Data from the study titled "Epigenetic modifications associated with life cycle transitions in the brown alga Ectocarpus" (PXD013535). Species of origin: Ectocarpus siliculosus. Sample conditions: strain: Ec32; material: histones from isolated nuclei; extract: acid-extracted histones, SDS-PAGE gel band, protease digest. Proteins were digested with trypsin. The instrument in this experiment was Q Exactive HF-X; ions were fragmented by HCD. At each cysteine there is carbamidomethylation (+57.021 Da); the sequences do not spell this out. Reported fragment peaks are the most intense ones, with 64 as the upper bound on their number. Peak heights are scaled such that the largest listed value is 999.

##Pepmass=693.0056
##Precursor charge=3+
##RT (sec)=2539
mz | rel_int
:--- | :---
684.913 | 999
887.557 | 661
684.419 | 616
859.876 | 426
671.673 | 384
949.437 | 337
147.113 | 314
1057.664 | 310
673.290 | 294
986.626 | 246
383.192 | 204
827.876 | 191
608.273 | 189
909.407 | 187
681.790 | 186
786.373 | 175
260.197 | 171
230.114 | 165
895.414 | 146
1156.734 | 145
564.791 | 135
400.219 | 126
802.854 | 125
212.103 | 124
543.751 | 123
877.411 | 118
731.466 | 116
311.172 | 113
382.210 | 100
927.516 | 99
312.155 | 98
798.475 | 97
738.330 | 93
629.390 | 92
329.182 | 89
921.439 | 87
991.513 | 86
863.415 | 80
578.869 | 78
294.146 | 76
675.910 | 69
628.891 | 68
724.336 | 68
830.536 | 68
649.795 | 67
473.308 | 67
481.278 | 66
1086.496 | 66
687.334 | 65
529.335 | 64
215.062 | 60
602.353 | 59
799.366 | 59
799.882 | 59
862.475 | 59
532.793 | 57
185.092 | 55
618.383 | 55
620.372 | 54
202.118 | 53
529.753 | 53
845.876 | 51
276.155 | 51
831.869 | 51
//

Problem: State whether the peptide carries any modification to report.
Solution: Yes, the peptide carries oxidation on M11.

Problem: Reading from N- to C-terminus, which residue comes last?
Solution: Lysine, written K.

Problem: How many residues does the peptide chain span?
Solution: Length: 18 residues.

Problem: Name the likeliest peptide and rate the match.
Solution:
#1 TREGNDLYHEM(ox)IEGGVIK | firm, 99%

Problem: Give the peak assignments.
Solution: 147.113 = y1, 260.197 = y2, 473.308 = y5, 532.793 = y10-CH4SO^2, 543.751 = b9^2, 564.791 = y10^2, 602.353 = y6, 608.273 = b10^2, 671.673 = parent-CH4SO^3, 673.290 = b6, 681.790 = b11^2, 687.334 = parent-NH3^3, 738.330 = b12^2, 786.373 = b7, 798.475 = y8-CH4SO, 802.854 = b13^2, 859.876 = b15^2, 862.475 = y8, 909.407 = b16^2, 921.439 = a8, 927.516 = y9-CH4SO, 949.437 = b8, 991.513 = y9, 1086.496 = b9

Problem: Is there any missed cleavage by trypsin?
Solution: 1, after R2.

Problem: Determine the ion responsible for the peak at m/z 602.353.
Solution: At m/z 602.353 the ion is y6, which denotes the last 6 residues (EGGVIK), charge 1+.

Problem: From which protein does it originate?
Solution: ATP synthase subunit beta (Esi_0327_0021, D7FXG1), residues 217 to 234.